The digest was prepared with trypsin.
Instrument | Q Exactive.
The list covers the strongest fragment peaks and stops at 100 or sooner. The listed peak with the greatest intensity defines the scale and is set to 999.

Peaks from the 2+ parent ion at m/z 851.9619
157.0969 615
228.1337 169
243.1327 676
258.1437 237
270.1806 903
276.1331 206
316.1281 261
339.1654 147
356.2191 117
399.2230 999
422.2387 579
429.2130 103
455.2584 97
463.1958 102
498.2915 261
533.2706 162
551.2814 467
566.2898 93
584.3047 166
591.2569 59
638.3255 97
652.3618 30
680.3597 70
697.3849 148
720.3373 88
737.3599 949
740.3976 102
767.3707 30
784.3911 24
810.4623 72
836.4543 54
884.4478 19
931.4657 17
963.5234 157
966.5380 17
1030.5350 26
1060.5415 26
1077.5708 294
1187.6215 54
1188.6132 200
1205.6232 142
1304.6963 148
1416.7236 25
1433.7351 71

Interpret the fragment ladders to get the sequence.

Precursor m/z = 851.9619, charge = 2+, neutral mass = 1701.909 Da.

Here is the y series, read from the C-terminus and starting from water plus a proton (19.018):
y ion 422.2387: +403.2209 = an unresolved gap
y ion 551.2814: +129.0427 = E
y ion 737.3599: +186.0785 = W
y ion 963.5234: +226.1635 = maybe L/I + L/I
y ion 1077.5708: +114.0474 = N
y ion 1205.6232: +128.0524 = Q
y ion 1304.6963: +99.0731 = V
y ion 1433.7351: +129.0388 = E
Step from the final y ion to the whole peptide (MH+): 269.18 = possibly L/I + R

For the b series, read from the N-terminus and start from a proton (1.007):
b ion 157.0969: +156.0896 = possibly R, or G + V
b ion 270.1806: +113.0837 = L/I
b ion 399.2230: +129.0424 = E
b ion 498.2915: +99.0685 = V
b ion 740.3976: +242.1061 = possibly N + Q

These singly charged ions give only part of the sequence: <156.0896>LEVQN<226.1635>WE<403.2209>. Read L as L or I.

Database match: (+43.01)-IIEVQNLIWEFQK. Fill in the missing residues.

(+43.01)-I accounts for the 156.0896 gap (calc. 156.090).
LI accounts for the 226.1635 gap (calc. 226.168).
FQK accounts for the 403.2209 gap (calc. 403.222).
The peptide's calculated mass is 1701.909 Da.

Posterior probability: 0.90
Assignments: b1 = 157.0969, internal-VQ = 228.1337, internal-IE = 243.1327, y2-NH3 = 258.1437, b2 = 270.1806, internal-FQ = 276.1331, internal-WE = 316.1281, b3 = 399.2230, y3 = 422.2387, internal-IWE = 429.2130, internal-VQNL = 455.2584, internal-WEF = 463.1958, b4 = 498.2915, y4-H2O = 533.2706, y4 = 551.2814, internal-WEFQ = 591.2569, y5-NH3 = 720.3373, y5 = 737.3599, b6 = 740.3976, b7-NH3 = 836.4543, y7 = 963.5234, y8-NH3 = 1060.5415, y8 = 1077.5708, y9-H2O = 1187.6215, y9 = 1205.6232, y10 = 1304.6963, y11-NH3 = 1416.7236, y11 = 1433.7351